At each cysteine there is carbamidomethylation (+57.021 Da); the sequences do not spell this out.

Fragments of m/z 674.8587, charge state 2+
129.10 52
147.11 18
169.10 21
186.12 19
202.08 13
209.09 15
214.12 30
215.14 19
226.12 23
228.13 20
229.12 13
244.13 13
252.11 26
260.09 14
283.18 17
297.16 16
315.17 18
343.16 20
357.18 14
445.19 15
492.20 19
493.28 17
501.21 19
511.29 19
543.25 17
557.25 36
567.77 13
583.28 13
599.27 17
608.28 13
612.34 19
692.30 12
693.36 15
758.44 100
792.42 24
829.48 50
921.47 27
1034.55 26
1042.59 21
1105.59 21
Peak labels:
129.10: y1-H2O
147.11: y1
226.12: b2-H2O
244.13: b2
297.16: b3-H2O
315.17: b3
493.28: y5
693.36: y7
792.42: y8
921.47: y9
1034.55: y10
1105.59: y11
Call: DKALEVEAAGFAK, probability 0.50 / DKAIEVEAAGFAK, probability 0.50

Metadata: Proteins briefly run into SDS-PAGE, excised as a single band, trypsin-digested; peptides analysed by LC-MS/MS on an Orbitrap Astral. Recorded for this sample: material: biological traces on historical clothing; extract: SDS-PAGE single band, trypsin digest. Cleaved with trypsin. What were the spectra measured on? Orbitrap Astral.